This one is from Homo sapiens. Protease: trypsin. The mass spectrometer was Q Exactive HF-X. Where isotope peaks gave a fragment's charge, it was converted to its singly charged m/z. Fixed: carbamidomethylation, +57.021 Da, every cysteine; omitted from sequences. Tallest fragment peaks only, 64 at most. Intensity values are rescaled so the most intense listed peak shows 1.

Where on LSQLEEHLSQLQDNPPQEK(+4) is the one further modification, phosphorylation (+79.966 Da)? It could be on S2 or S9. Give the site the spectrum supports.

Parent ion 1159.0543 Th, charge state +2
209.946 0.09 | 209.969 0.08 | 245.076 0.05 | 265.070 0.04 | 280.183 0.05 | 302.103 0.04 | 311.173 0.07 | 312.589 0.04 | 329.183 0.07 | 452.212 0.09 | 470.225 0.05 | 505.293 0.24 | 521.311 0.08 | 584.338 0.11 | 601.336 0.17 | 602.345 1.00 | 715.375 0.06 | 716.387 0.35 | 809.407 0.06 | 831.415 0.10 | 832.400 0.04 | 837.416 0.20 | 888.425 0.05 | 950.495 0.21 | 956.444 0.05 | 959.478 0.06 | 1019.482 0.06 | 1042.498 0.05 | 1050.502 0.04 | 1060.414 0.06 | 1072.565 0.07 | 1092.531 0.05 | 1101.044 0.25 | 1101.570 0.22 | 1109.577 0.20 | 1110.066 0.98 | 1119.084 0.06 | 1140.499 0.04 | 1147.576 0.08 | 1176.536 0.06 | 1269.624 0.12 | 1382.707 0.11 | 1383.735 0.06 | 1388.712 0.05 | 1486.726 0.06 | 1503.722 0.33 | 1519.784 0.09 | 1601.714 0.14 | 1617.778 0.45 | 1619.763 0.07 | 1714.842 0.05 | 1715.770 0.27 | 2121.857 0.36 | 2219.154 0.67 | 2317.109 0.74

A modification at S9 accounts for b3 at 329.183, b7 at 837.416 and b8 at 950.495, whereas one at S2 does not. With the modification at S9, the peptide reads LSQLEEHLS(ph)QLQDNPPQEK(+4).

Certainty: 99%
Ion assignments: {"602.345": "y5", "1110.066": "precursor-H3PO4^2", "2317.109": "precursor", "1617.778": "y13", "716.387": "y6", "1503.722": "b13-H3PO4", "1715.770": "b14", "505.293": "y4", "950.495": "b8", "837.416": "b7", "1601.714": "b13", "1269.624": "y11-H3PO4", "1382.707": "y12-H3PO4", "584.338": "y5-H2O", "831.415": "y7", "1519.784": "y13-H3PO4", "1147.576": "b10-H3PO4", "329.183": "b3", "311.173": "b3-H2O", "1072.565": "y9", "1019.482": "b17^2", "959.478": "y8", "809.407": "b14-H3PO4^2", "1388.712": "b12-H3PO4", "280.183": "y2", "1714.842": "b15-H3PO4", "1050.502": "y17-NH3^2"}